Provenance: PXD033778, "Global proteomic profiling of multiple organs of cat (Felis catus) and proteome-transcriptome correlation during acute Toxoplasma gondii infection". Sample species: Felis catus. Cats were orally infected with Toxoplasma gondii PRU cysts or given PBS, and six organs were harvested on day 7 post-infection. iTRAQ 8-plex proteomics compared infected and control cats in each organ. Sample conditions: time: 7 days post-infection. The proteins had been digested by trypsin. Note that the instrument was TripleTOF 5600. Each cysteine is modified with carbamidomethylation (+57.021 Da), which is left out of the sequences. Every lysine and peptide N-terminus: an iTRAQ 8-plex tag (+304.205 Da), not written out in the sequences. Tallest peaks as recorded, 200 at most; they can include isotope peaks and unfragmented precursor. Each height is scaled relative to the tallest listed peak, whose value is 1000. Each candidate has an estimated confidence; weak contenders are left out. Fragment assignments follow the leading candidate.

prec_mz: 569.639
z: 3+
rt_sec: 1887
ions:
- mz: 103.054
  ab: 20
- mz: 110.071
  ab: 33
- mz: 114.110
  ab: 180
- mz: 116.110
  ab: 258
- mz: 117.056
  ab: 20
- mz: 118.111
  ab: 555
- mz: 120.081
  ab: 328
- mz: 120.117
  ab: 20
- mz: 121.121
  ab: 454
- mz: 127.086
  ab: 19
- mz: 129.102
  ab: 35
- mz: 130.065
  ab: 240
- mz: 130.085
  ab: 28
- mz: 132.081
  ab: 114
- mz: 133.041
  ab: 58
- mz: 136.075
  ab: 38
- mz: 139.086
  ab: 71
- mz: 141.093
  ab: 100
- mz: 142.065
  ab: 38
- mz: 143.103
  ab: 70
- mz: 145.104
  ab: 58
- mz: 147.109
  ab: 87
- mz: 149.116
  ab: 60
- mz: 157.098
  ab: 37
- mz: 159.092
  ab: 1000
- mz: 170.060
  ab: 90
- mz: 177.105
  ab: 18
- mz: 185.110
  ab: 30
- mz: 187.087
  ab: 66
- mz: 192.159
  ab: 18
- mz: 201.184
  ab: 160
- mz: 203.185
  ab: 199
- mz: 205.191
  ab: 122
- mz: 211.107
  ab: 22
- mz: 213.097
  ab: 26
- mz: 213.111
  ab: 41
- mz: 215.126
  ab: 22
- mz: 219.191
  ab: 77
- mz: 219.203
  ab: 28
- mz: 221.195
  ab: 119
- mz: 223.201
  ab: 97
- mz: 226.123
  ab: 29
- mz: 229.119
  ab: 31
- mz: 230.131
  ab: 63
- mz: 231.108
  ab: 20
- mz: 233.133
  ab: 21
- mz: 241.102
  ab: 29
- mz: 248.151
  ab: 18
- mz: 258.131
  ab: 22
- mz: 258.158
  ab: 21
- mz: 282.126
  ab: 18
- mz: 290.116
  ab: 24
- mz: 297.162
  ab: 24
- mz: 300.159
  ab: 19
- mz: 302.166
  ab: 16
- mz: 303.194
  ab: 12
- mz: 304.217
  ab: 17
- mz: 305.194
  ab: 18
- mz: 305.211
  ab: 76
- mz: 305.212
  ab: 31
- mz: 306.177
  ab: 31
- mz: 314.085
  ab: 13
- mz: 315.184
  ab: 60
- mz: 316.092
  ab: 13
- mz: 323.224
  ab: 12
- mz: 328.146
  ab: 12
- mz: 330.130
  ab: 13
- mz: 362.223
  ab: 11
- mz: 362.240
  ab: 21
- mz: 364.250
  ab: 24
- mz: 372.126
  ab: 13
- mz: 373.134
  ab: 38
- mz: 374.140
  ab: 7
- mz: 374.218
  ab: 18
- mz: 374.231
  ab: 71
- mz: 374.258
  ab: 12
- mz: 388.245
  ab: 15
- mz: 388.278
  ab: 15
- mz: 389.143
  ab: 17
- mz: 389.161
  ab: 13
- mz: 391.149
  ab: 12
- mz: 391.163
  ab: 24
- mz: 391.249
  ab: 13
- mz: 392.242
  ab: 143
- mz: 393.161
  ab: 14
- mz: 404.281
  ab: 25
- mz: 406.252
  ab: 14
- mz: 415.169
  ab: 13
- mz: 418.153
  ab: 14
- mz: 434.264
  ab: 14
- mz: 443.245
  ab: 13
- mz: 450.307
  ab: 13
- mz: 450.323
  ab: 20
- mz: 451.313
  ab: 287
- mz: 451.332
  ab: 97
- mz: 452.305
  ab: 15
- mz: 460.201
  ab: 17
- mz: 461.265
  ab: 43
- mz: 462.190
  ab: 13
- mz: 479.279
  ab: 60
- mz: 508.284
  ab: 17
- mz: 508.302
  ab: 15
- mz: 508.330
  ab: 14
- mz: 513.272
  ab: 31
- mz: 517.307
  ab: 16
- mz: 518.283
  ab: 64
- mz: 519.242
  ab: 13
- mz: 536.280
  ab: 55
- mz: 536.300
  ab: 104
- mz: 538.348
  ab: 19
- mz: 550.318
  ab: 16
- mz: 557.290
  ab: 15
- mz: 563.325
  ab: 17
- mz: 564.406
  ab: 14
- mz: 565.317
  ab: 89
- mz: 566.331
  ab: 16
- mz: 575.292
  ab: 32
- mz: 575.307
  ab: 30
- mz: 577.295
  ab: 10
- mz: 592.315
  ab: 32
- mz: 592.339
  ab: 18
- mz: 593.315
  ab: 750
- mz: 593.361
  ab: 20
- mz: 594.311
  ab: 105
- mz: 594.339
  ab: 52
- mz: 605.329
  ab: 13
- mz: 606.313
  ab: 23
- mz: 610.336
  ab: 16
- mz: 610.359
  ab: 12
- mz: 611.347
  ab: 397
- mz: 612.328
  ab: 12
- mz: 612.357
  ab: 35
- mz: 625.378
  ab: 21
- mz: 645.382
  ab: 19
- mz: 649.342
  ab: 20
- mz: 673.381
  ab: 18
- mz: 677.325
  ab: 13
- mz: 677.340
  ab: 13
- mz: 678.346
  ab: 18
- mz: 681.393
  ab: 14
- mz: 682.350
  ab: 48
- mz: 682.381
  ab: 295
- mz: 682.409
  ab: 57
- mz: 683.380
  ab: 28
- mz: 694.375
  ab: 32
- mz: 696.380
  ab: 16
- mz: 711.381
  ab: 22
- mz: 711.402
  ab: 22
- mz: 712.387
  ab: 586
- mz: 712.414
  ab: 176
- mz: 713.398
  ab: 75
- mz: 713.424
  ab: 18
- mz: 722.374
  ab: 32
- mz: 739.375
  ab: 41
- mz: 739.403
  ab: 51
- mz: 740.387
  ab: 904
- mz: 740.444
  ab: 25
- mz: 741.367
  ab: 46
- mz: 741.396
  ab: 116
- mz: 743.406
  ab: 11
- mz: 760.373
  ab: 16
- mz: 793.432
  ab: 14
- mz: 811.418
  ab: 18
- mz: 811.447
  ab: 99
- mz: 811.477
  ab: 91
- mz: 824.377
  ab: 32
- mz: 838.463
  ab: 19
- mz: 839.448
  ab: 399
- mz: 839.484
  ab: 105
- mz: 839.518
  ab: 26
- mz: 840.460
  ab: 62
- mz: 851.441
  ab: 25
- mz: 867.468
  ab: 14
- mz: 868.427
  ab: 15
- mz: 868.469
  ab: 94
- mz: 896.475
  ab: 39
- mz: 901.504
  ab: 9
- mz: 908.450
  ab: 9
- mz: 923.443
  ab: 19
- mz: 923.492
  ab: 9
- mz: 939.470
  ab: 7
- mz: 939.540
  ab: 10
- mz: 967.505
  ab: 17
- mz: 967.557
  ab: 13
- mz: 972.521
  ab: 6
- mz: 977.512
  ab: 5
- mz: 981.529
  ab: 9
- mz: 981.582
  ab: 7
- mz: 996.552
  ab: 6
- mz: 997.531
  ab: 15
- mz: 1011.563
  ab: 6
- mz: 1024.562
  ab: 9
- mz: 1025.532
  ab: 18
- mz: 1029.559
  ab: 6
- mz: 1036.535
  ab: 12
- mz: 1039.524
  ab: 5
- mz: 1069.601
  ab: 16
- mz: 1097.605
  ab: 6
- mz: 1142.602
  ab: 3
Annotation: 114.110 = reporter ion | 116.110 = reporter ion | 118.111 = reporter ion | 120.117 = reporter ion | 121.121 = reporter ion | 133.041 = imm. C(cam) | 159.092 = imm. W | 305.211 = intact tag | 306.177 = y2²⁺ | 364.250 = a1 | 392.242 = b1 | 418.153 = int. WAC | 451.313 = y1 | 461.265 = b2-H2O | 479.279 = b2 | 508.302 = a3 | 518.283 = b3-H2O | 536.300 = b3 | 575.307 = b4-H2O | 593.315 = b4 | 594.311 = y2-NH3 | 606.313 = y8-NH3²⁺ | 611.347 = y2 | 649.342 = y9-H2O²⁺ | 682.381 = y3 | 683.380 = y3+i | 712.387 = a5 | 722.374 = b5-H2O | 740.387 = b5 | 741.396 = b5+i | 839.448 = b6 | 851.441 = y4-NH3 | 868.469 = y4 | 997.531 = a7 | 1025.532 = b7
Call: SSGGFVWACK, confident
Molecular formula: C63[13C]14H119N19[15N]2O20S | Explained intensity: 56% | Cleavages seen: 9 of 9 | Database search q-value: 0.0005 | Protein's organism: Felis catus | Measured neutral mass: 1705.895 Da | Order taken from the database: none